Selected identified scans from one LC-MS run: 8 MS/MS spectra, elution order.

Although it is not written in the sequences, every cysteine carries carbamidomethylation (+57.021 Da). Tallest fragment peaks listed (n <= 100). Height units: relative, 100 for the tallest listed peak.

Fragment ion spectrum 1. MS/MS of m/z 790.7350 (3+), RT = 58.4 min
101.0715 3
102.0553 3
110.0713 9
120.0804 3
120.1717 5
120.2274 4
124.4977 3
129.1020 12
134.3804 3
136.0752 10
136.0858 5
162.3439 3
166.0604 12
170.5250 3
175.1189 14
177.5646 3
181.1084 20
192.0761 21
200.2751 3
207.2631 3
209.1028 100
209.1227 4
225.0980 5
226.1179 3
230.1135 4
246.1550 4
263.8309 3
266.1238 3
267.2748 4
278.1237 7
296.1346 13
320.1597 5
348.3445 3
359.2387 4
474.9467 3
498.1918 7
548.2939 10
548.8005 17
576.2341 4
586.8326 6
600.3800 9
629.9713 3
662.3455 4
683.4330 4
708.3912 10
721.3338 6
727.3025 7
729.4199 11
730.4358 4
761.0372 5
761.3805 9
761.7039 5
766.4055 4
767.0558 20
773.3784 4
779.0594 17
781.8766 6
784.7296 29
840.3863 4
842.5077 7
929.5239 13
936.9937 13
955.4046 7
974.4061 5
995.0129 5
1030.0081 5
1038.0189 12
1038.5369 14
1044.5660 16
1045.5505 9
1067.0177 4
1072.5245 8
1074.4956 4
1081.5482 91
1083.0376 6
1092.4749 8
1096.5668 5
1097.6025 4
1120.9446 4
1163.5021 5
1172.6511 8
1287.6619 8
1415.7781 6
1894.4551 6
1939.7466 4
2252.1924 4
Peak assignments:
- y1+ +R, 175.12
- y2+ +A, 246.16
- y3+ +L, 359.24
- y5+ +LQ, 600.38
- y6+ +E, 729.42
- y7+ +I, 842.51
- y8+ +S, 929.52
- y9+ +D, 1044.57
- y10+ +K, 1172.65
- y10++, 586.83
- y12+ +KD, 1415.78
- y12++, 708.39
- y16++, 936.99
- y18++ +SD, 1038.02
- y19++ +S, 1081.55
- y20+++ +H, 767.06
- b2+ +AH, 209.10
- b3+ +S, 296.13
- b5+ +SD, 498.19
- b7+ +TQ, 727.30
- b8+ +I, 840.39
- b9+ +D, 955.40
- b13++, 721.33
- y19-H2O++, 1072.52
- b3-H2O+, 278.12
- a2+, 181.11
- precursor-H2O+++, 784.73
- internal HS, 225.10
- internal TQ, 230.11
- imm Q, 101.07
- imm E, 102.06
- imm H, 110.07
Interpretation: AHSSDTQIDKDKDSIELQLAR
ID confidence: confident, 99%
Alternative assignments: none in contention
Modified residues: none; Intensity explained: 60%; Neutral mass: 2369.183 Da

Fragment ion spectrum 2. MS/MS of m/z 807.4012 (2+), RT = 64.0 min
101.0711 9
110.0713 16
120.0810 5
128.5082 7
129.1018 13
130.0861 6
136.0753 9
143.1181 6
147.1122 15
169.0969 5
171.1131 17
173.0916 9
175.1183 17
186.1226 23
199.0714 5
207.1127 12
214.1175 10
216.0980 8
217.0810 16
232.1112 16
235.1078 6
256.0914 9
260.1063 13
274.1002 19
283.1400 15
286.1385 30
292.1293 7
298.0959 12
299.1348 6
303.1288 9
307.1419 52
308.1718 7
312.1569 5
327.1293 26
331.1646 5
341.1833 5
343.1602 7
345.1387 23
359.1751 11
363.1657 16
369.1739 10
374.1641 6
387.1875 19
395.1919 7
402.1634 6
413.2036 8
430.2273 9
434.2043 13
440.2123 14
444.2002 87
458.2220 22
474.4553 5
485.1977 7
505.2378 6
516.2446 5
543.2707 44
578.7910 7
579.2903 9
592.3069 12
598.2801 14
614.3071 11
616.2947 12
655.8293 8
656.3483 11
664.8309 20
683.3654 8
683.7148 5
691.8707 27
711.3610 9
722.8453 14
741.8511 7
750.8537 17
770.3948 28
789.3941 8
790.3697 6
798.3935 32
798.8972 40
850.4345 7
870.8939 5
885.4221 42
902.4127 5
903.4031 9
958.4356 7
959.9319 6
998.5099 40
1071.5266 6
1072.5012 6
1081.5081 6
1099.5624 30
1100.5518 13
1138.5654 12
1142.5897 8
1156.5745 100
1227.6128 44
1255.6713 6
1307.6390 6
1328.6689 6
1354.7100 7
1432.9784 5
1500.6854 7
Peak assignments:
- y1+ +K, 147.11
- y2+ +C, 307.14
- y3+ +H, 444.20
- y4+ +V, 543.27
- y5+ +I, 656.35
- y6+ +N, 770.39
- y7+ +D, 885.42
- y8+ +L, 998.51
- y9+ +T, 1099.56
- y10+ +G, 1156.57
- y10++, 578.79
- y11+ +A, 1227.61
- y11++, 614.31
- y12+ +T, 1328.67
- y12++, 664.83
- y14+ +GD, 1500.69
- y14++, 750.85
- b2+ +IG, 171.11
- b3+ +D, 286.14
- b4+ +T, 387.19
- b5+ +A, 458.22
- b7+ +GT, 616.29
- b10+ +LDN, 958.44
- b11+ +I, 1071.53
- b13+ +VH, 1307.64
- y1-H2O+, 129.10
- y1-NH3+, 130.09
- y7-H2O++, 434.20
- y10-H2O+, 1138.57
- y12-H2O++, 655.83
- y14-H2O++, 741.85
- b4-H2O+, 369.17
- b5-H2O+, 440.21
- b7-H2O+, 598.28
- b8-H2O+, 711.36
- a2+, 143.12
- a5+, 430.23
- precursor-H2O++, 798.39
- precursor-NH3++, 798.90
- internal TA, 173.09
- internal DT-H2O, 199.07
- internal DT, 217.08
- internal GDT-H2O, 256.09
- internal GDT, 274.10
- internal HC, 298.10
- internal LDN, 343.16
- internal GDTA, 345.14
- imm H, 110.07
- y10++ M+1, 579.29
Interpretation: IGDTAGTLDNIVHCK
ID confidence: confident, 99%
Alternative assignments: none in contention
Modified residues: only the fixed ones; Intensity explained: 68%; Neutral mass: 1612.788 Da

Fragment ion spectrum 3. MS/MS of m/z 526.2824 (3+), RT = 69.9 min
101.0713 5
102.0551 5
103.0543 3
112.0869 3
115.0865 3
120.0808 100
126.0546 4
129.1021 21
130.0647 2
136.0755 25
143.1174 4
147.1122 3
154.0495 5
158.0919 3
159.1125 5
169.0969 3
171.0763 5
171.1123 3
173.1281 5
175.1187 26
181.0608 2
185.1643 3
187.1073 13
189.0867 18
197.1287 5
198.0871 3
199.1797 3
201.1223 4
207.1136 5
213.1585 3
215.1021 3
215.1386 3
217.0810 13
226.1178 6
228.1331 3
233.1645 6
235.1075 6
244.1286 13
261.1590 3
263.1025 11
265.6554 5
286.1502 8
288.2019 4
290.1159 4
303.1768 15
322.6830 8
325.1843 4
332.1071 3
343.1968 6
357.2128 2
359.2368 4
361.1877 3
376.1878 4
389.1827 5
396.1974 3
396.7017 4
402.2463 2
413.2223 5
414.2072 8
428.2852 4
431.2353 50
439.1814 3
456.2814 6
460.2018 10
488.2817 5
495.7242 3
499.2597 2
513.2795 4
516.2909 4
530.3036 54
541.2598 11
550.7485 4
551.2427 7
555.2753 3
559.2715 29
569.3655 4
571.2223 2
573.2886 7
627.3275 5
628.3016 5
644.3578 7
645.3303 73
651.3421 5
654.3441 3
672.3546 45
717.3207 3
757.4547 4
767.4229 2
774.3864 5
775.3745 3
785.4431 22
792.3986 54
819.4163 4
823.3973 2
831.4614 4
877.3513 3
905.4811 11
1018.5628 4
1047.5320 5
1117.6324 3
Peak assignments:
- y1+ +R, 175.12
- y2+ +Q, 303.18
- y3+ +Q, 431.24
- y4+ +V, 530.30
- y4++, 265.66
- y5+ +D, 645.33
- y6+ +F, 792.40
- y6++, 396.70
- y7+ +L, 905.48
- y8+ +I, 1018.56
- y9+ +V, 1117.63
- b2+ +SE, 217.08
- b3+ +D, 332.11
- b4+ +K, 460.20
- b5+ +V, 559.27
- b6+ +I, 672.35
- b7+ +L, 785.44
- b9+ +FD, 1047.53
- y1-NH3+, 158.09
- y2-NH3+, 286.15
- y3-H2O+, 413.22
- y3-NH3+, 414.21
- y4-NH3+, 513.28
- y5-NH3+, 628.30
- y6-H2O+, 774.39
- y6-NH3+, 775.37
- b5-H2O+, 541.26
- b6-H2O+, 654.34
- b7-H2O+, 767.42
- a2+, 189.09
- a6+, 644.36
- internal VI-CO, 185.16
- internal DV-CO, 187.11
- internal VI, 213.16
- internal DV, 215.10
- internal VQ, 228.13
- internal LF-CO, 233.16
- internal FD-CO, 235.11
- internal DK, 244.13
- internal LF, 261.16
- internal FD, 263.10
- internal DKV, 343.20
- internal LFD, 376.19
- internal DKVI, 456.28
- imm Q, 101.07
- imm E, 102.06
- imm R-NH3, 112.09
- imm F, 120.08
Interpretation: SEDKVILFDVQQR
ID confidence: confident, 99%
Alternative assignments: none in contention
Modified residues: none; Intensity explained: 75%; Neutral mass: 1575.825 Da
Apparently also in the isolation window: IKDDVPAEKTEEVYEALR [z=4] - y2+ 288.20, b3+ 357.21, y3+ 359.24, y4+ 488.28, y5+ 651.34

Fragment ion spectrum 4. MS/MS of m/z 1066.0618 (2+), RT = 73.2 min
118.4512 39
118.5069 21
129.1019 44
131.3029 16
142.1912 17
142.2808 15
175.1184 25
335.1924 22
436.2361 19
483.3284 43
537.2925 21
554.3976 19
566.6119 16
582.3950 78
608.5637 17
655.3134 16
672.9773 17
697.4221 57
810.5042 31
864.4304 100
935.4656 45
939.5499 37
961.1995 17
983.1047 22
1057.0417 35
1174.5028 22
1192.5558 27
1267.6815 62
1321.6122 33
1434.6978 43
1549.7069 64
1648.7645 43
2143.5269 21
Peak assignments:
- y3+ +STK, 335.19
- y4+ +T, 436.24
- y5+ +T, 537.29
- y8+ +PET, 864.43
- y9+ +A, 935.47
- y11+ +EQ, 1192.56
- y12+ +E, 1321.61
- y13+ +I, 1434.70
- y14+ +D, 1549.71
- y15+ +V, 1648.76
- b5+, 483.33
- b6+ +V, 582.40
- b7+ +D, 697.42
- b8+ +I, 810.50
- b9+ +E, 939.55
- b12+ +EQA, 1267.68
- y1-H2O+, 129.10
- a6+, 554.40
- precursor-H2O++, 1057.04
Interpretation: KGLALVDIEEQAPETTTSTK
ID confidence: confident, 99%
Alternative assignments: none in contention
Modified residues: none; Intensity explained: 74%; Neutral mass: 2130.109 Da

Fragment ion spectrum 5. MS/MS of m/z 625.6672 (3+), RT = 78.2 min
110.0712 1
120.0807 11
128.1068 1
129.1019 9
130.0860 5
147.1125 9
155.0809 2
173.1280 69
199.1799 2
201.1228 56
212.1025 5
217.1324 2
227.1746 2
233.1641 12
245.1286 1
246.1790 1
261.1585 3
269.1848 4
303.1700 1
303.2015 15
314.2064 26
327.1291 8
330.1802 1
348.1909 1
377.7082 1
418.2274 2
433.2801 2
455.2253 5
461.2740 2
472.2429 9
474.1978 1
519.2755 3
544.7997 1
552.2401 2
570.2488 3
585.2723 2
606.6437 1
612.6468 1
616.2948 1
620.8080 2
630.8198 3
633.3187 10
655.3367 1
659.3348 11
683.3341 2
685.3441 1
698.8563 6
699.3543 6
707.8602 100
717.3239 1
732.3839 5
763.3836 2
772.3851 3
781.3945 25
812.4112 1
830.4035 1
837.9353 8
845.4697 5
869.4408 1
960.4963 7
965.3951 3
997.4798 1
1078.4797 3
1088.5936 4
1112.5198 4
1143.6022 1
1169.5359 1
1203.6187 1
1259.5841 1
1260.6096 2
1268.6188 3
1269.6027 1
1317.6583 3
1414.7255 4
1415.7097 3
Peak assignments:
- y1+ +K, 147.11
- y2+ +V, 246.18
- y3+ +G, 303.20
- y4+ +D, 418.23
- y5+ +T, 519.28
- y6+ +N, 633.32
- y7+ +V, 732.38
- y8+ +L, 845.47
- y9+ +D, 960.50
- y10+ +K, 1088.59
- y10++, 544.80
- y11+ +D, 1203.62
- y12++ +G, 630.82
- y13+ +G, 1317.66
- y13++, 659.33
- y14++ +P, 707.86
- y15++ +F, 781.39
- y16++ +L, 837.94
- b2+ +SL, 201.12
- b3+ +L, 314.21
- b4+ +F, 461.27
- b11+, 1143.60
- y1-H2O+, 129.10
- y1-NH3+, 130.09
- y6-NH3+, 616.29
- y9-NH3++, 472.24
- y14-H2O++, 698.86
- y15-H2O++, 772.39
- a2+, 173.13
- a4+, 433.28
- internal PG, 155.08
- internal LL-CO, 199.18
- internal PGG, 212.10
- internal FP-CO, 217.13
- internal LL, 227.17
- internal LF-CO, 233.16
- internal FP, 245.13
- internal LF, 261.16
- internal PGGD, 327.13
- internal PGGDK, 455.23
- internal PGGDKD, 570.25
- imm F, 120.08
- y14-H2O++ M+1, 699.35
Interpretation: SLLFPGGDKDLVNTDGVK
ID confidence: confident, 99%
Alternative assignments: none in contention
Modified residues: none; Intensity explained: 89%; Neutral mass: 1873.980 Da

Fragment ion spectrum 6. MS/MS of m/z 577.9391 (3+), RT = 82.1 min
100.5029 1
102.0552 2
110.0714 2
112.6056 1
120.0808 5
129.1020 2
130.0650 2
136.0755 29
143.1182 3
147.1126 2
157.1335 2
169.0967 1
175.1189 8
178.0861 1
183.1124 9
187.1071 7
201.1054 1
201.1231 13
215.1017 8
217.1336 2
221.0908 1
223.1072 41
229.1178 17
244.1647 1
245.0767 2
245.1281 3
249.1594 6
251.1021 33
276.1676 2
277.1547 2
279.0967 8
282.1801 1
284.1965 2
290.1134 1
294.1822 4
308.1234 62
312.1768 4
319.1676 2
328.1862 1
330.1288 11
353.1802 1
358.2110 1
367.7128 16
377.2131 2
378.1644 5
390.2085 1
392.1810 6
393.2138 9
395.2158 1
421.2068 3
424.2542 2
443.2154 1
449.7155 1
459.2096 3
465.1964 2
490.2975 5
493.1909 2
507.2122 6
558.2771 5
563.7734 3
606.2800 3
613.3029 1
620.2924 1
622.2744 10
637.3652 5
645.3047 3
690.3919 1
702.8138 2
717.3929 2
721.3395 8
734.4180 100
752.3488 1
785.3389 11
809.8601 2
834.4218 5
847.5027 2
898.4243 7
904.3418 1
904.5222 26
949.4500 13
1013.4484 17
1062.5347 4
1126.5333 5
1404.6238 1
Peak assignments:
- y1+ +R, 175.12
- y2+ +H, 312.18
- y3+ +M[+15.9949], 459.21
- y4+ +Y, 622.27
- y5+ +Y, 785.34
- y6+ +L, 898.42
- y6++, 449.72
- y7+ +D, 1013.45
- y8+ +I, 1126.53
- y8++, 563.77
- y9++ +Y, 645.30
- y10+ +D, 1404.62
- y10++, 702.81
- y11++ +V, 752.35
- y12++ +D, 809.86
- b2+ +LD, 229.12
- b3+ +V, 328.19
- b4+ +D, 443.22
- b5+ +Y, 606.28
- y3-CH4SO+, 395.22
- y4-CH4SO+, 558.28
- y5-CH4SO+, 721.34
- y6-CH4SO+, 834.42
- y7-CH4SO+, 949.45
- y8-CH4SO+, 1062.53
- y9-CH4SO++, 613.30
- a2+, 201.12
- internal DVD, 330.13
- internal VDY, 378.16
- internal DYI, 392.18
- internal DVDY, 493.19
- imm H, 110.07
- imm Y, 136.08
Interpretation: LDVDYIDLYYM[+15.9949]HR
ID confidence: confident, 99%
Alternative assignments: none in contention
Modified residues: oxidation on M11; Intensity explained: 33%; Neutral mass: 1730.795 Da
Apparently also in the isolation window: SYGLPFITTR [z=2] - b2+ 251.10, y2+ 276.17, b3+ 308.12, y3+ 377.21, b4+ 421.21, y4+ 490.30, y5+ 637.37, y6+ 734.42, y7+ 847.50, y8+ 904.52

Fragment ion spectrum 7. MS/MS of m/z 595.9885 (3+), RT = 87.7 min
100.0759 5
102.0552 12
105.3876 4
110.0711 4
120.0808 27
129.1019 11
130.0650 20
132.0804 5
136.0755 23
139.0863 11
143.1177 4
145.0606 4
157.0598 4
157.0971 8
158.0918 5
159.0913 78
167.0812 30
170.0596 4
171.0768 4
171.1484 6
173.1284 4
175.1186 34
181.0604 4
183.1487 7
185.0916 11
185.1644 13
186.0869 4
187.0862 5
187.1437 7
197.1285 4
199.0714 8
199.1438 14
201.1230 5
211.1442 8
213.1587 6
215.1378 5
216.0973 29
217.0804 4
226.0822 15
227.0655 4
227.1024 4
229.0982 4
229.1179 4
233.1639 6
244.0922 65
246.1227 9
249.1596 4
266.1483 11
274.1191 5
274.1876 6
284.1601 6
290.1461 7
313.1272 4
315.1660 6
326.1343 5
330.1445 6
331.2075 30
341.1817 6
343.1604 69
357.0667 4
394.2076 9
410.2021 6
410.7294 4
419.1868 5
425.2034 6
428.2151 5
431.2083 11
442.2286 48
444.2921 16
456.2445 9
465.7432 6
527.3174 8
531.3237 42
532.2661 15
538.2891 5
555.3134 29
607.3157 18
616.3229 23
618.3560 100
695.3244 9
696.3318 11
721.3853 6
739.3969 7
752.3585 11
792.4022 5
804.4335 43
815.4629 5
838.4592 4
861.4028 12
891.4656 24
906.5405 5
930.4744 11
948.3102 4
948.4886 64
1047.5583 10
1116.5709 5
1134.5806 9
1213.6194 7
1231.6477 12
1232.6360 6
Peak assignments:
- y1+ +R, 175.12
- y2+ +V, 274.19
- y3+ +G, 331.21
- y4+ +L, 444.29
- y5+ +S, 531.32
- y6+ +S, 618.36
- y7+ +W, 804.43
- y8+ +S, 891.47
- y9+ +G, 948.49
- y10+ +V, 1047.56
- y11+ +S, 1134.58
- y12+ +P, 1231.65
- y12++, 616.32
- b2+ +NE, 244.09
- b3+ +V, 343.16
- b4+ +V, 442.23
- b5+ +L, 555.31
- b7+ +PS, 739.40
- b8+ +V, 838.46
- y1-NH3+, 158.09
- y7-NH3++, 394.21
- y9-H2O+, 930.47
- y9-H2O++, 465.74
- y11-H2O+, 1116.57
- y12-H2O+, 1213.62
- y12-H2O++, 607.32
- b2-H2O+, 226.08
- b2-NH3+, 227.07
- b3-NH3+, 326.13
- b4-NH3+, 425.20
- b5-NH3+, 538.29
- b7-H2O+, 721.39
- a2+, 216.10
- a3+, 315.17
- a5+, 527.32
- internal VG-CO, 129.10
- internal GS, 145.06
- internal VG, 157.10
- internal PS-H2O, 167.08
- internal VV-CO, 171.15
- internal SL-CO, 173.13
- internal LP-CO, 183.15
- internal PS, 185.09
- internal VL-CO, 185.16
- internal VV, 199.14
- internal SL, 201.12
- internal LP, 211.14
- internal VL, 213.16
- internal EV, 229.12
- internal SW-CO, 246.12
- internal PSV-H2O, 266.15
- internal SW, 274.12
- internal PSV, 284.16
- internal PSVG, 341.18
- internal PSVGS, 428.22
- imm E, 102.06
- imm W, 159.09
Interpretation: NEVVLPSVGSWSSLGVR
ID confidence: confident, 99%
Alternative assignments: none in contention
Modified residues: none; Intensity explained: 77%; Neutral mass: 1784.944 Da

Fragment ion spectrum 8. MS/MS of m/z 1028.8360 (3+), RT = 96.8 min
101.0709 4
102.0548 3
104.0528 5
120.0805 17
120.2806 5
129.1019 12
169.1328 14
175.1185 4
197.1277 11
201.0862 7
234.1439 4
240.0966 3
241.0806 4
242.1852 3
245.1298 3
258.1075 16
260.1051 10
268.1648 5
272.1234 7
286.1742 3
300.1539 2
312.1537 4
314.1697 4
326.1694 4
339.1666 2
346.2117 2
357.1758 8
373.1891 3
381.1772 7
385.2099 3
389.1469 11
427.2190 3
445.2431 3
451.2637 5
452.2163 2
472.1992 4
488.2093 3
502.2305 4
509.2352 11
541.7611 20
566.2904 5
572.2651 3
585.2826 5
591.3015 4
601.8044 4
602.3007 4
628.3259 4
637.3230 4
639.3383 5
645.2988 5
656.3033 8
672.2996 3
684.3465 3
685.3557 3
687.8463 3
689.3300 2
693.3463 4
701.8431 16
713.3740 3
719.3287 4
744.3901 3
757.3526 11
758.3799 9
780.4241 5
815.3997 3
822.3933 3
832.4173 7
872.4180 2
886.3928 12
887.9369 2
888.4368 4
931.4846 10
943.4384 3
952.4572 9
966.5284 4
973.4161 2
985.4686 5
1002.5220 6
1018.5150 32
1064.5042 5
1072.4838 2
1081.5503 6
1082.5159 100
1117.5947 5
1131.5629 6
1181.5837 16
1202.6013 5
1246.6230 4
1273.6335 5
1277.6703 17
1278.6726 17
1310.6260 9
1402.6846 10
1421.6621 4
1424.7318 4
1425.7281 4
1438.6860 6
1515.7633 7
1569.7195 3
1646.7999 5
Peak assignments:
- y2+ +SK, 234.14
- y3+ +M[+15.9949], 381.18
- y4+ +A, 452.22
- y5+ +G, 509.24
- y6+ +F, 656.30
- y7+ +T, 757.35
- y8+ +E, 886.39
- y9+ +V, 985.47
- y10+ +P, 1082.52
- y10++, 541.76
- y11+ +V, 1181.58
- y11++, 591.30
- y12+ +E, 1310.63
- y13+ +Q, 1438.69
- y14+ +M, 1569.72
- b2+ +IK, 242.19
- b5+ +EEQ, 628.33
- b6+ +G, 685.36
- b7+ +F, 832.42
- b8+ +V, 931.48
- b9+ +A, 1002.52
- b10+ +E, 1131.56
- b10++, 566.29
- b11+ +A, 1202.60
- b11++, 601.80
- b12+ +A, 1273.63
- b12++, 637.32
- b13+ +E, 1402.68
- b13++, 701.84
- b14+ +L, 1515.76
- b14++, 758.38
- b15+ +M, 1646.80
- b16++ +Q, 887.94
- b17++ +E, 952.46
- y1-H2O+, 129.10
- y8-CH4SO+, 822.39
- y10-CH4SO+, 1018.52
- y10-H2O+, 1064.50
- y12-CH4SO+, 1246.62
- y13-NH3+, 1421.66
- internal VP-CO, 169.13
- internal VP, 197.13
- internal AE, 201.09
- internal EQ-H2O, 240.10
- internal LM, 245.13
- internal EQ, 258.11
- internal MQ, 260.11
- internal AEA, 272.12
- internal VAE, 300.15
- internal AEL, 314.17
- internal EVP, 326.17
- internal QEV-H2O, 339.17
- internal QEV, 357.18
- internal LMQ, 373.19
- internal AAEL, 385.21
- internal MQE, 389.15
- internal PVET, 427.22
- internal ELMQ, 502.23
- imm Q, 101.07
- imm E, 102.05
- imm M, 104.05
- imm F, 120.08
- b11++ M+1, 602.30
- b16++ M+1, 888.44
Interpretation: IKEEQGFVAEAAELMQEVPVETFGAM[+15.9949]SK
ID confidence: confident, 99%
Alternative assignments: none in contention
Modified residues: oxidation on M26; Intensity explained: 78%; Neutral mass: 3083.486 Da
Apparently also in the isolation window: ATIANM[+15.9949]SPEYGATMGFFPVDSVTLDYLR [z=3] - y1+ 175.12, b3+ 286.17, y3+ 451.26, y6+ 780.42, y8+ 966.53, y9+ 1081.55, y11+ 1277.67, y12+ 1424.73

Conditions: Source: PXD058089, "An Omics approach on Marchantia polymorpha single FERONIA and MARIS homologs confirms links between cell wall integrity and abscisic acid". This one is from Marchantia polymorpha. Sample conditions: run type: fraction series; material: thallus with rhizoids; pooled conditions: Tak-1, Tak-2, Mpfer-1, Mpmri-1; extract: strong cation exchange fractionation; fraction: SCX fraction 8. Proteins were digested with trypsin. For these measurements the instrument was Q Exactive Plus and fragmentation was done by HCD.